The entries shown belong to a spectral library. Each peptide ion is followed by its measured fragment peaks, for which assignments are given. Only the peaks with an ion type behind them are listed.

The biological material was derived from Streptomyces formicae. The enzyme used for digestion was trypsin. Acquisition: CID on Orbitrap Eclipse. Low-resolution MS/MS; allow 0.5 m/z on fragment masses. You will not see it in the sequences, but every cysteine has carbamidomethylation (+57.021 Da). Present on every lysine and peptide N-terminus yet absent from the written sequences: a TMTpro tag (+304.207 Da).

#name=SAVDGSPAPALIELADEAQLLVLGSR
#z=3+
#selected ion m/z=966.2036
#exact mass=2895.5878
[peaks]
* 319.1[12] <y3>
* 432.2[39] <y4>
* 433.3[11] <y4 isotope>
* 531.4[38] <y5>
* 532.4[13] <y5 isotope>
* 562.4[6] <b3>
* 644.5[22] <y6>
* 645.5[7] <y6 isotope>
* 692.9[7] <y13 2+>
* 756.9[9] <b13 2+>
* 757.5[26] <y7>
* 758.4[10] <y7 isotope>
* 813.5[9] <b14 2+>
* 821.5[15] <b6>
* 822.4[7] <b6 isotope>
* 849.0[9] <b15 2+>
* 885.5[10] <y8>
* 886.6[7] <y8 isotope>
* 956.6[10] <y9>
* 989.6[20] <b8>
* 990.5[10] <b8 isotope>
* 1006.5[7] <b18 2+>
* 1086.6[5] <b9>
* 1127.6[100] <b20 2+>
* 1157.7[4] <b10>
* 1182.6[4] <y11-H2O>
* 1184.1[92] <b21 2+>
* 1200.6[12] <y11>
* 1201.7[11] <y11 isotope>
* 1233.2[35] <b22 2+>
* 1270.7[7] <b11>
* 1271.7[13] <y12>
* 1272.7[8] <y12 isotope>
* 1290.1[62] <b23 2+>
* 1318.7[14] <b24 2+>
* 1383.8[7] <b12>
* 1384.8[10] <y13>
* 1385.7[4] <y13 isotope>
* 1513.8[4] <y14>
//
Probability correct: 99%

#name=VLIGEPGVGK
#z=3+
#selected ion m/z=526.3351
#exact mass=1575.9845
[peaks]
* 226.2[6] <y1 2+>
* 381.2[100] <y5 2+>
* 408.8[6] <b5 2+>
* 451.4[11] <y1>
* 452.3[2] <y1 isotope>
* 457.3[3] <b6 2+>
* 474.2[3] <y7 2+>
* 476.9[4] <b7-H2O 2+>
* 486.0[18] <b7 2+>
* 491.4[4] <y2-NH3>
* 508.3[76] <y2>
* 509.3[11] <y2 isotope>
* 517.4[8] <b2>
* 520.4[8] <precursor-H2O 3+>
* 535.3[12] <b8 2+>
* 563.8[9] <b9 2+>
* 607.4[3] <y3>
* 630.5[11] <b3>
* 631.4[2] <b3 isotope>
* 687.5[3] <b4>
* 761.5[3] <y5>
* 816.6[68] <b5>
* 817.5[20] <b5 isotope>
* 970.6[7] <b7>
* 971.6[2] <b7 isotope>
//
Probability correct: 99%

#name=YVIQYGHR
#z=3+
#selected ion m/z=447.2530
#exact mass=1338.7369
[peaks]
* 175.1[11] <y1>
* 266.6[12] <y4 2+>
* 312.2[3] <y2>
* 330.6[11] <y5 2+>
* 369.3[41] <y3>
* 387.1[13] <y6 2+>
* 441.3[9] <precursor-H2O 3+>
* 468.4[13] <b1>
* 486.3[4] <b5 2+>
* 532.3[69] <y4>
* 533.3[11] <y4 isotope>
* 567.4[100] <b2>
* 568.3[13] <b2 isotope>
* 583.3[5] <b7 2+>
* 643.3[11] <y5-NH3>
* 660.4[41] <y5>
* 661.3[8] <y5 isotope>
* 680.4[32] <b3>
* 681.4[6] <b3 isotope>
* 808.5[13] <b4>
* 809.5[4] <b4 isotope>
//
Probability correct: 99%